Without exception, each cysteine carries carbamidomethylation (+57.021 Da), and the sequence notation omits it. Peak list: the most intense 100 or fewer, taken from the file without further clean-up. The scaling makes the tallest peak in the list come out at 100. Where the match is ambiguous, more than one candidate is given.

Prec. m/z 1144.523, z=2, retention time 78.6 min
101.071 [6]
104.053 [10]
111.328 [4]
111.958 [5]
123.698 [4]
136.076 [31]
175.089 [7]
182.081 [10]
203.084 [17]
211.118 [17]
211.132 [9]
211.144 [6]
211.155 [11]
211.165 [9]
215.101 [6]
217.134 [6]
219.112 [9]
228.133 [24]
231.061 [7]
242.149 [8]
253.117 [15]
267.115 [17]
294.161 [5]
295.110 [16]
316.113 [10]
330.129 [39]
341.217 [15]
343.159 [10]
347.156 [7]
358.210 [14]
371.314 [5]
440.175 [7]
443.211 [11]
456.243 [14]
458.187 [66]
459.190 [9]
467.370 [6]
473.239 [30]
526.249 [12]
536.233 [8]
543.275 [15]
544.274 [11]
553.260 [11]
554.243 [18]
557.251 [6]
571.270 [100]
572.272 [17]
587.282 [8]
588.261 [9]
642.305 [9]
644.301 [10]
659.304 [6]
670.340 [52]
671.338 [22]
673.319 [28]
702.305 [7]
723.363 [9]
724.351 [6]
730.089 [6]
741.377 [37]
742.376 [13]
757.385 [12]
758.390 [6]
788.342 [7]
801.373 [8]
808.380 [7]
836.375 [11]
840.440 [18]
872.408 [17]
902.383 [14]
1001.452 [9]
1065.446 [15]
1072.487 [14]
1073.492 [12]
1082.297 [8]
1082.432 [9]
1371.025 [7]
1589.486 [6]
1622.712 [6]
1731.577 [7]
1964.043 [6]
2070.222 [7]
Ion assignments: 182.081: y1 +Y | 253.117: y2 +A | 231.061: b2 +DD | 330.129: b3 +V | 458.187: b4 +Q | 571.270: b5 +L | 670.340: b6 +V | 741.377: b7 +A | 840.440: b8 +V | 440.175: b4-H2O | 553.260: b5-H2O | 554.243: b5-NH3 | 723.363: b7-H2O | 724.351: b7-NH3 | 543.275: a5 | 175.089: MA-CO internal | 203.084: MA internal | 215.101: DV internal | 228.133: VQ internal | 242.149: QL internal | 267.115: YM-CO internal | 295.110: YM internal | 316.113: DAE internal | 341.217: VQL internal | 343.159: DVQ internal | 358.210: PFL internal | 456.243: DVQL internal | 473.239: DPFL internal | 544.274: PFLDA internal | 673.319: PFLDAE internal | 101.071: immonium Q | 104.053: immonium M | 136.076: immonium Y | 459.190: b4 13C | 572.272: b5 13C | 671.338: b6 13C | 742.376: b7 13C
Matches: {"DDVQLVAVNDPFLDAEYMAY": "high, 90%"}
Mods: none
Monoisotopic mass: 2287.0355 Da
Intensity explained: 66%
Bond coverage: 9 of 19
Protein: Glyceraldehyde-3-phosphate dehydrogenase (LOC116300146, A0A6P8I9T7)
Location: 25-44
Precursor neutral mass: 2287.031 Da
Peptide ends: one end was not made by the enzyme
Stretches of unproven order: N9-M18

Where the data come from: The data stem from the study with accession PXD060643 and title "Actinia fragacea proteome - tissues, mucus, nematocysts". Organism of origin: Actinia fragacea. The sample: material: nematocysts; extract: SDT buffer protein extract, trypsin digest. Protein digestion was performed with trypsin. The instrument in this experiment was Q Exactive HF.